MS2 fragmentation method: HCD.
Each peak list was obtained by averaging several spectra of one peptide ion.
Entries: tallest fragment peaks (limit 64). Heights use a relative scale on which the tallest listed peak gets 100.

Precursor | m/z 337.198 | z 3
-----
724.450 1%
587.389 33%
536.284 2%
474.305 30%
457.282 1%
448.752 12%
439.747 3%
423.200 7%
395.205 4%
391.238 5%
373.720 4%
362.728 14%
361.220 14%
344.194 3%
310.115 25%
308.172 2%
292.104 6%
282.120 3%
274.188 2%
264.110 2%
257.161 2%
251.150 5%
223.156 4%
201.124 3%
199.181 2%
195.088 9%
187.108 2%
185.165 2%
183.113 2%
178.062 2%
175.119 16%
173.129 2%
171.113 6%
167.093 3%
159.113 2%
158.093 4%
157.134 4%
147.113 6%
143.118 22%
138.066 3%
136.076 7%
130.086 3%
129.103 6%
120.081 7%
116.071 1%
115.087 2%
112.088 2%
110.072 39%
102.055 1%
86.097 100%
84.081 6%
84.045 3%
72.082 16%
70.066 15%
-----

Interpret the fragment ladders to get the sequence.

Precursor (3+) at m/z 337.198: neutral mass 1008.572 Da.

y ladder, read from the C-terminal end, beginning with water plus a proton (19.018):
y1 175.119: +156.101 = R
y2 274.188: +99.069 = V
y3 361.220: +87.032 = S
y4 474.305: +113.085 = L/I
y5 587.389: +113.084 = L/I
y6 724.450: +137.061 = H
Remainder from the last y ion to MH+: 285.13 = a mass that would fit E + R, or V + W

b series, read from the N-terminus, beginning at a proton (1.007):
b ion 423.200: +422.193 = residues not identified by this step
b ion 536.284: +113.084 = L/I

What the steps support is {285.13}HLLSVR; they leave the rest open. Any L could be I.

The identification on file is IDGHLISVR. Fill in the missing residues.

IDG weighs 285.132, for the gap of 285.13.
The peptide's calculated mass is 1008.572 Da.

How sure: confident, 99%
Peak annotations: 86.097 (Imm-L/I); 110.072 (Imm-H); 587.389 (y5); 474.305 (y4); 310.115 (int. DGH); 72.082 (Imm-V); 175.119 (y1); 362.728 (y6²⁺); 361.220 (y3); 448.752 (y8²⁺); 195.088 (int. GH); 423.200 (b4); 251.150 (int. HL); 391.238 (y7²⁺); 223.156 (int. HL-CO); 395.205 (a4); 158.093 (y1-NH3); 201.124 (a2); 167.093 (int. GH-CO); 344.194 (y3-NH3); 439.747 (y8-H2O²⁺); 187.108 (int. SV); 308.172 (int. GHL); 257.161 (y2-NH3); 274.188 (y2); 112.088 (Imm-R-NH3); 159.113 (int. SV-CO); 536.284 (b5); 457.282 (y4-NH3); 724.450 (y6)